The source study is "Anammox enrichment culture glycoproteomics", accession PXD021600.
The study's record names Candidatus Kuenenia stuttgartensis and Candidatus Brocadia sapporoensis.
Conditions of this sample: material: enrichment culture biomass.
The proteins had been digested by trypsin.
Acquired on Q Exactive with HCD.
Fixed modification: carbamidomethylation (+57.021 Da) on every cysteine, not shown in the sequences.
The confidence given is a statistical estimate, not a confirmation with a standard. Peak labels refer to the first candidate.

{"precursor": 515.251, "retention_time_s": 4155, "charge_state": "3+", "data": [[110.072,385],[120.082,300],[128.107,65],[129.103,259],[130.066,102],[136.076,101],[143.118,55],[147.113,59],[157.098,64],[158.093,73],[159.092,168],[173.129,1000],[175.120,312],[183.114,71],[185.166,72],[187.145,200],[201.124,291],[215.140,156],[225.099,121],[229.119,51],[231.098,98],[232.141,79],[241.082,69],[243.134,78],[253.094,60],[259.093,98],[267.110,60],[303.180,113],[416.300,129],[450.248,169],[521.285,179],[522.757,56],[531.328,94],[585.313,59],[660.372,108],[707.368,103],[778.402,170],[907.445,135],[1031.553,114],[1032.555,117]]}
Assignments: 110.072 is immonium H; 120.082 is immonium F; 129.103 is a2; 157.098 is b2; 158.093 is y1-NH3; 159.092 is immonium W; 175.120 is y1; 201.124 is int(DL-CO); 225.099 is int(DH-CO); 229.119 is int(DL); 232.141 is y2; 253.094 is int(DH); 267.110 is int(HE); 303.180 is y3; 450.248 is y4; 521.285 is y5; 522.757 is y9²⁺; 707.368 is y6; 778.402 is y7; 907.445 is y8
Peptide call: VGDLDHEAWAFAGR
Certainty: very high, 99%
Elemental formula: C69H98N20O21; Explained intensity: 53%; Measured neutral mass: 1542.731 Da; Termini: one end was not made by the enzyme; Stretches of unproven order: V1-G2, D3-D5